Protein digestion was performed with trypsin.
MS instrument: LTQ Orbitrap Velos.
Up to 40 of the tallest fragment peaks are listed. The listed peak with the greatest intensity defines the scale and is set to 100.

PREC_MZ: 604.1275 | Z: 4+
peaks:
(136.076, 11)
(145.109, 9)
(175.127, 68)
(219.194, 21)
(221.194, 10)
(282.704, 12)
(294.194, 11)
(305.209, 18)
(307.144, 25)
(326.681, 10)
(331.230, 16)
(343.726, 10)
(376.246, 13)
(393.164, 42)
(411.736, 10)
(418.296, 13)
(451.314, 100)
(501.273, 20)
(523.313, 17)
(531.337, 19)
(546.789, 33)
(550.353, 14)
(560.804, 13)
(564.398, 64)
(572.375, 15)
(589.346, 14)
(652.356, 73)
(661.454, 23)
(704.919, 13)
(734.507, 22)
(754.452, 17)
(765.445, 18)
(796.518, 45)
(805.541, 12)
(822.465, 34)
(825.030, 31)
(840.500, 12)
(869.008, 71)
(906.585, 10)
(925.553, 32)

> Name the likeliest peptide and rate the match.
(+304.21)-AFELGPGK(+304.21)VTAGILK(+304.21) 99%

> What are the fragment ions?
282.704 -> y2++, 305.209 -> intact tag, 376.246 -> b1, 451.314 -> y1, 523.313 -> b2, 550.353 -> y11+++, 564.398 -> y2, 652.356 -> b3, 704.919 -> b8++, 734.507 -> y4, 754.452 -> b9++, 765.445 -> b4, 796.518 -> y10++, 805.541 -> y5, 822.465 -> b5, 825.030 -> y11++, 840.500 -> b11++, 869.008 -> b12++, 906.585 -> y6, 925.553 -> b13++

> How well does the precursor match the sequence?
We calculate m/z 604.1291, so the error is -2.6 ppm.